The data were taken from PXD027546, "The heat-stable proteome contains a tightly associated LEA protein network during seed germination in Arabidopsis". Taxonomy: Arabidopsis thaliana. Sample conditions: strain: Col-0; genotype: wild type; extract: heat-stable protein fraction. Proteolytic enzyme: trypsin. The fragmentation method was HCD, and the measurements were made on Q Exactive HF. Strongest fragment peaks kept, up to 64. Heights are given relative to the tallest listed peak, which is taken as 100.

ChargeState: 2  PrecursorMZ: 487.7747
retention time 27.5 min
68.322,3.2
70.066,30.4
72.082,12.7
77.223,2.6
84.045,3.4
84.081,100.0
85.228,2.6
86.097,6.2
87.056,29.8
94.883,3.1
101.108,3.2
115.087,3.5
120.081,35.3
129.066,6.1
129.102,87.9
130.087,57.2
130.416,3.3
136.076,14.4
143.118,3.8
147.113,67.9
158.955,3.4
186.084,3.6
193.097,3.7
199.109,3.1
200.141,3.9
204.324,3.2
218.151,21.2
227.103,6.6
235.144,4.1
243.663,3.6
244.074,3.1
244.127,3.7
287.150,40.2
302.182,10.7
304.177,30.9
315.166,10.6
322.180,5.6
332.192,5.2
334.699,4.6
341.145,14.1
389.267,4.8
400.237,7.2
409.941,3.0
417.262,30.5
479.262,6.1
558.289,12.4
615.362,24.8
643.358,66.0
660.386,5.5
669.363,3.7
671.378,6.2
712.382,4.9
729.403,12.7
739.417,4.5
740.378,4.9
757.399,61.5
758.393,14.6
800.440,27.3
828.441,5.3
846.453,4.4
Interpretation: FRLPENAK [98%]
PTMs: none
Formula: C44H71N13O12
Monoisotopic mass: 973.5345 Da
Bond coverage: 5 of 7
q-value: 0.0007
Stretches of unproven order: F1-R2, P4-E5
Annotated peaks: 147.113 [y1] | 218.151 [y2] | 332.192 [y3] | 558.289 [y5] | 671.378 [y6] | 304.177 [b2] | 417.262 [b3] | 643.358 [b5] | 322.180 [b5++] | 757.399 [b6] | 828.441 [b7] | 129.102 [y1-H2O] | 130.087 [y1-NH3] | 200.141 [y2-H2O] | 315.166 [y3-NH3] | 287.150 [b2-NH3] | 400.237 [b3-NH3] | 740.378 [b6-NH3] | 389.267 [a3] | 615.362 [a5] | 729.403 [a6] | 800.440 [a7] | 479.262 [precursor-NH3++] | 199.109 [int(PE-CO)] | 227.103 [int(PE)] | 341.145 [int(PEN)] | 70.066 [immonium P] | 84.045 [immonium E-H2O] | 84.081 [immonium K-NH3] | 86.097 [immonium L/I] | 87.056 [immonium N] | 101.108 [immonium K] | 120.081 [immonium F]